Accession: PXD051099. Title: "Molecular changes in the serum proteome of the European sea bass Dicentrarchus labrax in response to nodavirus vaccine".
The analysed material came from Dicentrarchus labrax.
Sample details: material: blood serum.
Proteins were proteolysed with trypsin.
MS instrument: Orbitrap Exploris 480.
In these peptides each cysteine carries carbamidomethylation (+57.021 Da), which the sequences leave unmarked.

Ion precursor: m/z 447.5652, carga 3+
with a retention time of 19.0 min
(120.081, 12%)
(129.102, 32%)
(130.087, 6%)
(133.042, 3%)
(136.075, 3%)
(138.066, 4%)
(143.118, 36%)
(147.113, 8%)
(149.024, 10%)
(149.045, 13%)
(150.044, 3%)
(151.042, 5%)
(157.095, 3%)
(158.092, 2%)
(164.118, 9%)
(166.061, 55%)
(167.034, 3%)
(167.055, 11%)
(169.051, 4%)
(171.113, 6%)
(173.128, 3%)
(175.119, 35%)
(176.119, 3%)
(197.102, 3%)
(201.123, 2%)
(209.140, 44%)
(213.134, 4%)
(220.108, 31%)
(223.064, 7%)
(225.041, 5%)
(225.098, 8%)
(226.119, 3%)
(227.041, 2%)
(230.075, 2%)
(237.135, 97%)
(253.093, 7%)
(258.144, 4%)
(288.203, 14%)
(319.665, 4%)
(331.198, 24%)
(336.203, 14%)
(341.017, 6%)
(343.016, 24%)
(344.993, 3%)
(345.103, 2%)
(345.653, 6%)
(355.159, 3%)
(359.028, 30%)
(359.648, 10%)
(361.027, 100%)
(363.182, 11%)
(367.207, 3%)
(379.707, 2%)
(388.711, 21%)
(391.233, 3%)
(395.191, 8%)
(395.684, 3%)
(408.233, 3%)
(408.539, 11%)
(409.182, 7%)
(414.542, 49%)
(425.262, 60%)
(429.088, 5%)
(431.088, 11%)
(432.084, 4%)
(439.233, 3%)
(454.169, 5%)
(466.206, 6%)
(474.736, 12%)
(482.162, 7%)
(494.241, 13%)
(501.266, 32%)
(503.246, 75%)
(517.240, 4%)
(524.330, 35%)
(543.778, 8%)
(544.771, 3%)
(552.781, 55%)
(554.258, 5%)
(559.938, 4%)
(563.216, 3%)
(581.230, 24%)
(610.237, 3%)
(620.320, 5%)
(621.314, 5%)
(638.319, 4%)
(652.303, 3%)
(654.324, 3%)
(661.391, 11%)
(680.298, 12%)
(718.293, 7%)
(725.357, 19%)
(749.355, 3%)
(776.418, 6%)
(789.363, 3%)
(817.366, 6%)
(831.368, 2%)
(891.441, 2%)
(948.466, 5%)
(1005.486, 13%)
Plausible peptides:
1. VHVGGDDHVHLR, probability 99%
Elemental formula: C57H89N21O17; Theoretical neutral mass: 1339.6745 Da; Mass error: -0.6 ppm; Explained intensity: 52%; Bond coverage: 11 of 11; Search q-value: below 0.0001
Fragment matches:
* 129.102 = VG-28 internal
* 157.095 = VG internal
* 158.092 = y(1)-17
* 175.119 = y(1)
* 209.140 = a(2)
* 213.134 = y(3)^2
* 225.098 = DH-28 internal
* 230.075 = GGD internal
* 237.135 = b(2)
* 253.093 = DH internal
* 288.203 = y(2)
* 331.198 = y(5)^2
* 336.203 = b(3)
* 345.103 = GGDD internal
* 379.707 = y(6)-18^2
* 388.711 = y(6)^2
* 408.233 = y(3)-17
* 409.182 = b(8)^2
* 414.542 = y(11)^3
* 425.262 = y(3)
* 474.736 = y(8)^2
* 494.241 = y(9)-18^2
* 503.246 = y(9)^2
* 524.330 = y(4)
* 543.778 = y(10)-18^2
* 552.781 = y(10)^2
* 621.314 = y(11)^2
* 652.303 = a(7)
* 661.391 = y(5)
* 680.298 = b(7)
* 776.418 = y(6)
* 789.363 = a(8)
* 817.366 = b(8)
* 891.441 = y(7)
* 948.466 = y(8)
* 1005.486 = y(9)